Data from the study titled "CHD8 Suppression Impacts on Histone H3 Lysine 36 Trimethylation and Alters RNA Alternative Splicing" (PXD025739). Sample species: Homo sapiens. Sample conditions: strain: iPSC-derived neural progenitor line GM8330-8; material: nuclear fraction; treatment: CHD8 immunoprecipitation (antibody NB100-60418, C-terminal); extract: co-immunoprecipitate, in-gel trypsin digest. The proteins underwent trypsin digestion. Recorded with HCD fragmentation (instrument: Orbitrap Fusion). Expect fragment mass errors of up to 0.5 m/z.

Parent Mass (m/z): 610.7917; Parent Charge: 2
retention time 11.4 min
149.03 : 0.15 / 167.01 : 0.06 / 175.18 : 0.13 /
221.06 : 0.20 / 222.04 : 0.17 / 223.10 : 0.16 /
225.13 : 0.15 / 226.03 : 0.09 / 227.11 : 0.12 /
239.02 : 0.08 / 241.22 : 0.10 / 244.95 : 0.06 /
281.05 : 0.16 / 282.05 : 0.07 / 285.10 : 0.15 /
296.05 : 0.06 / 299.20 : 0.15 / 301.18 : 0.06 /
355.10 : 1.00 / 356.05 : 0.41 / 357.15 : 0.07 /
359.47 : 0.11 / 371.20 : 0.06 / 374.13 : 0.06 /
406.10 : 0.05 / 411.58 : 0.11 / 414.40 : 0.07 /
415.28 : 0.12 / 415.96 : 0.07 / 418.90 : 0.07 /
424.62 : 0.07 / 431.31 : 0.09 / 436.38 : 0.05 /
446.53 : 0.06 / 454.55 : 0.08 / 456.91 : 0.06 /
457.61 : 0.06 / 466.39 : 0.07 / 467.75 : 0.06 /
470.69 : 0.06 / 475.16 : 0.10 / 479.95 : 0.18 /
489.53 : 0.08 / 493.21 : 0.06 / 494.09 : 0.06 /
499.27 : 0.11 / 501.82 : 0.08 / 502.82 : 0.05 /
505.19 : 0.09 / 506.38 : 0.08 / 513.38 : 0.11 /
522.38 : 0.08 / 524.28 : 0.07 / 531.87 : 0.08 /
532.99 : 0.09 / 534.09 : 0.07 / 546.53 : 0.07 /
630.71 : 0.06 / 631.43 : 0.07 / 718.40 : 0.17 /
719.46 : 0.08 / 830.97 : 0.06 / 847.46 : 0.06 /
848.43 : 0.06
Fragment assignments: {"175.18": "y1 +R", "431.31": "y3 +QK", "631.43": "y5 +SI", "718.40": "y6 +S", "847.46": "y7 +E", "374.13": "b3 +EDE", "285.10": "y2-H2O", "227.11": "b2-H2O", "475.16": "a4", "719.46": "y6 13C"}
Proposed peptide: EDEESSIQKR
Conf.: 0.99
Could also be: -
Protein: Chromodomain-helicase-DNA-binding protein 8 (CHD8, Q9HCK8) | Taxon: Homo sapiens